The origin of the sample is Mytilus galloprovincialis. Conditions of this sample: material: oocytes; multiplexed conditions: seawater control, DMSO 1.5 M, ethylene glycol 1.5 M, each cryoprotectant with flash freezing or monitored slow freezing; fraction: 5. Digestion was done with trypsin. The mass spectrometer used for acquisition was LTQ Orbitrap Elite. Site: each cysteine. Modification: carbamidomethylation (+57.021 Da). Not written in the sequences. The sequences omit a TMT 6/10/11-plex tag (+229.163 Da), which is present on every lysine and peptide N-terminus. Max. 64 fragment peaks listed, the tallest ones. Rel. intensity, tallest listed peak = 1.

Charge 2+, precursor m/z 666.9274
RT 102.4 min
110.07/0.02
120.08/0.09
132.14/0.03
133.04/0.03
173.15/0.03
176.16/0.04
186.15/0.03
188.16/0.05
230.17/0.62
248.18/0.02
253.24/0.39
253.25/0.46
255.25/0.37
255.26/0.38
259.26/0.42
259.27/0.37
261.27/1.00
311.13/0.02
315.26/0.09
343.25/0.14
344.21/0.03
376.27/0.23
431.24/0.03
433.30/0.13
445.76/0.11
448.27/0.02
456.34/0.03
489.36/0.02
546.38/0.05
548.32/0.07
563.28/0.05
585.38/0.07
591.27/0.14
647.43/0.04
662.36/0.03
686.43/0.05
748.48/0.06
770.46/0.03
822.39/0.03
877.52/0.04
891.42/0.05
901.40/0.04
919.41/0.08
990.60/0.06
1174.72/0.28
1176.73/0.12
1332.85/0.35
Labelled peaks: 376.27 is y1+; 489.36 is y2+; 546.38 is y3+; 647.43 is y4+; 748.48 is y5+; 877.52 is y6+; 990.60 is y7+; 343.25 is b1+; 456.34 is b2+; 585.38 is b3+; 686.43 is b4+; 315.26 is a1+; 1332.85 is precursor+; 230.17 is cleaved tag
Assignment: LIETTGIK
Confidence in the match: high
Also possible: none in contention
Mods: only the fixed ones; Monoisotopic mass: 1331.8430 Da; Precursor error: -2.1 ppm; Matched intensity: 27%; Bond coverage: 7 of 7; Protein match: Solute carrier family 12 (Potassium/chloride transporter), member 4/5/6 (MGAL_10B030107, A0A8B6FF62); Protein's organism: Mytilus galloprovincialis; Observed mass: 1331.840 Da